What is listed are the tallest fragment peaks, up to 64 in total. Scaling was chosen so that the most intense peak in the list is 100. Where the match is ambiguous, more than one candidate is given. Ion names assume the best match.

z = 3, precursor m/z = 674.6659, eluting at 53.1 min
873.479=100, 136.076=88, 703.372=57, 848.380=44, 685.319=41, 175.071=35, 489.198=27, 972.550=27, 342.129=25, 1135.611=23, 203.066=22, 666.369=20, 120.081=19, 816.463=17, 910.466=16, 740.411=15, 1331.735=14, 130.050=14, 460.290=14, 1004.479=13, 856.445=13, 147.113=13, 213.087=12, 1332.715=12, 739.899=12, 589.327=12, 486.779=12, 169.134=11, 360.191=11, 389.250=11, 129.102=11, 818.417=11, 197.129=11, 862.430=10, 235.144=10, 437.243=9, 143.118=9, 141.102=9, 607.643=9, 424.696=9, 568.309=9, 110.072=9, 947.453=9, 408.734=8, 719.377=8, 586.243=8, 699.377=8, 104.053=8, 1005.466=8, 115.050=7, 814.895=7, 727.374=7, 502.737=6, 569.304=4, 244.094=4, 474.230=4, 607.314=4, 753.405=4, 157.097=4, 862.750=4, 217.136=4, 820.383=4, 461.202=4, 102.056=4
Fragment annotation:
  389.250 y3
  460.290 y4
  589.327 y5
  703.372 y6
  816.463 y7
  408.734 y7^2+
  873.479 y8
  437.243 y8^2+
  972.550 y9
  486.779 y9^2+
  1135.611 y10
  568.309 y10^2+
  1331.735 y12
  666.369 y12^2+
  739.899 y13^2+
  910.466 y16^2+
  607.314 y16^3+
  203.066 b2
  115.050 y1-H2O
  856.445 y8-NH3
  175.071 a2
  129.102 internal-VG-CO
  157.097 internal-VG
  169.134 internal-PV-CO
  197.129 internal-PV
  213.087 internal-PD
  244.094 internal-NE
  342.129 internal-PDE
  360.191 internal-PVY
  489.198 internal-PDEF
  685.319 internal-PDEFPV
  102.056 E immonium
  120.081 F immonium
  136.076 Y immonium
  607.643 y16^3+ M+1
Candidate peptides:
1. DSPDEFPVYVGINEAKKN | 0.99
Mods: none; Error: +0.8 ppm; Intensity explained: 72%; Species: Homo sapiens; Observed mass: 2020.976 Da; Order not shown by the fragments: D1-S2, P3-E5, P7-V8, K16-N18

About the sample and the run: The biological source of the sample is Homo sapiens. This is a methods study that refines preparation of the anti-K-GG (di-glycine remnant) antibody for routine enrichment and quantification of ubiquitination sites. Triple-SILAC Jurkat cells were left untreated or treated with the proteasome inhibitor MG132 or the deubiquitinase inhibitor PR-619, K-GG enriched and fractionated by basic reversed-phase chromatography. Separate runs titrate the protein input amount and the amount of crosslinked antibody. The sample: strain: Jurkat; extract: K-GG peptide immunoprecipitation; method: SILAC triple labelling (light/medium/heavy), basic reversed-phase fractionation; fraction: basic reversed-phase fraction 8. Spectra were acquired by HCD fragmentation.